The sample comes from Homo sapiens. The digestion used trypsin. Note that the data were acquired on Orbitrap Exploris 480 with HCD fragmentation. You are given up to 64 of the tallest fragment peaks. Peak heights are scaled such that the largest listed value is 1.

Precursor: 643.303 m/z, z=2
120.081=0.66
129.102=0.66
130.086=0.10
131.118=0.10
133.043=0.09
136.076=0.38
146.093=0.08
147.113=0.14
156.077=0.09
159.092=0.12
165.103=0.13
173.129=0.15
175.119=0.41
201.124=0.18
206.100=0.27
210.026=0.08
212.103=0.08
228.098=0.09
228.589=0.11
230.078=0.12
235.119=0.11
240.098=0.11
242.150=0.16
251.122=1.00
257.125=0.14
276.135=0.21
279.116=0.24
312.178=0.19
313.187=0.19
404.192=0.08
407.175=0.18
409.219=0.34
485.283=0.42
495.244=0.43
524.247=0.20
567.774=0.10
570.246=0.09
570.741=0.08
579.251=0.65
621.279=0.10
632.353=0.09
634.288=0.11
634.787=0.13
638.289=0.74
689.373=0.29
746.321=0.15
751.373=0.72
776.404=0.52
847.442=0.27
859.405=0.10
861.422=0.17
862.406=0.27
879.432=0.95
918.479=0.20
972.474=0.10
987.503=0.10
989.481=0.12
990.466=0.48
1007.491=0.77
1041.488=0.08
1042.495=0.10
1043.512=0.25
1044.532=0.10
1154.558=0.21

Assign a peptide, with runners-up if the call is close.
MFQQINDSFR
ID confidence: 99%

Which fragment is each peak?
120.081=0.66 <Imm-F>
129.102=0.66 <?>
130.086=0.10 <?>
131.118=0.10 <?>
133.043=0.09 <?>
136.076=0.38 <?>
146.093=0.08 <?>
147.113=0.14 <?>
156.077=0.09 <?>
159.092=0.12 <?>
165.103=0.13 <?>
173.129=0.15 <?>
175.119=0.41 <y1>
201.124=0.18 <?>
206.100=0.27 <?>
210.026=0.08 <?>
212.103=0.08 <?>
228.098=0.09 <?>
228.589=0.11 <?>
230.078=0.12 <int(ND)>
235.119=0.11 <?>
240.098=0.11 <?>
242.150=0.16 <int(QI)>
251.122=1.00 <a2>
257.125=0.14 <int(QQ)>
276.135=0.21 <int(FQ)>
279.116=0.24 <b2>
312.178=0.19 <?>
313.187=0.19 <?>
404.192=0.08 <int(FQQ)>
407.175=0.18 <b3>
409.219=0.34 <y3>
485.283=0.42 <?>
495.244=0.43 <y8-H2O²⁺>
524.247=0.20 <y4>
567.774=0.10 <?>
570.246=0.09 <?>
570.741=0.08 <?>
579.251=0.65 <?>
621.279=0.10 <?>
632.353=0.09 <?>
634.288=0.11 <?>
634.787=0.13 <p-NH3²⁺>
638.289=0.74 <y5>
689.373=0.29 <?>
746.321=0.15 <?>
751.373=0.72 <y6>
776.404=0.52 <?>
847.442=0.27 <?>
859.405=0.10 <?>
861.422=0.17 <y7-H2O>
862.406=0.27 <y7-NH3>
879.432=0.95 <y7>
918.479=0.20 <?>
972.474=0.10 <?>
987.503=0.10 <?>
989.481=0.12 <y8-H2O>
990.466=0.48 <y8-NH3>
1007.491=0.77 <y8>
1041.488=0.08 <?>
1042.495=0.10 <?>
1043.512=0.25 <?>
1044.532=0.10 <?>
1154.558=0.21 <y9>

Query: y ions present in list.
y1, y3, y4, y5, y6, y7, y8 and y9.

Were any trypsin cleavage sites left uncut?
None present.

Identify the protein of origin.
Enhancer of mRNA-decapping protein 4 (EDC4, Q6P2E9), residues 1133 to 1142.

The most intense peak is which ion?
m/z: 251.122 | Ion: a2 | Description: the first 2 residues (MF), charge 1+, minus CO